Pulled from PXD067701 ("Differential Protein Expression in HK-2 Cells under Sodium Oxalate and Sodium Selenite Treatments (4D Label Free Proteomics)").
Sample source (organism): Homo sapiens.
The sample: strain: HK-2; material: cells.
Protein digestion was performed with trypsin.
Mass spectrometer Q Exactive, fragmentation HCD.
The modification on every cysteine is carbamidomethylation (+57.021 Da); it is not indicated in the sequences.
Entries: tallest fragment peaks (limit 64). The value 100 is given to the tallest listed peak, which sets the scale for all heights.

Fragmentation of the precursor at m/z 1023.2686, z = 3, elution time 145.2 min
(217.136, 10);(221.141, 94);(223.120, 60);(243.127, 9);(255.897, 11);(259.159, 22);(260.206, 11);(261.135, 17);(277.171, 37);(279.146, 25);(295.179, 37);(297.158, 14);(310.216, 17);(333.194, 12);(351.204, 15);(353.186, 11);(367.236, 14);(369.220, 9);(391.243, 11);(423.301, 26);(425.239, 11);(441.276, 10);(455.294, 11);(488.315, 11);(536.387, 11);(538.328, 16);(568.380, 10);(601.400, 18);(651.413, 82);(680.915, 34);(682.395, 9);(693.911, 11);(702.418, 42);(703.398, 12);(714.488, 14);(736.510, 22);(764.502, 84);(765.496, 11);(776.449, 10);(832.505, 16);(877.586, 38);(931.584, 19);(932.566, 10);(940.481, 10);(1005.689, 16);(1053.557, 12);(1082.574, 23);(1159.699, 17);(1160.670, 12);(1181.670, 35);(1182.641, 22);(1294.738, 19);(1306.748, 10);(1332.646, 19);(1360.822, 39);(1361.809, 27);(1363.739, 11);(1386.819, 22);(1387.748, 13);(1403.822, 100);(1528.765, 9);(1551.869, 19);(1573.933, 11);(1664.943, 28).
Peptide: KLPIDVTEGEVISLGLPFGK[Carbamyl]VTNLLMLK, probability 40%
Precursor neutral mass: 3066.784 Da
Fragment ions:
391.243,y3+
832.505,y7+
931.584,y8+
1159.699,y10+
1306.748,y11+
1403.822,y12+
702.418,y12++
1573.933,y14+
1082.574,b10+
1181.670,b11+
1294.738,b12+
1551.869,b15+
776.449,b15++
1664.943,b16+
1386.819,y12-NH3+
693.911,y12-NH3++
1363.739,b13-H2O+
682.395,b13-H2O++
1160.670,b22-NH3++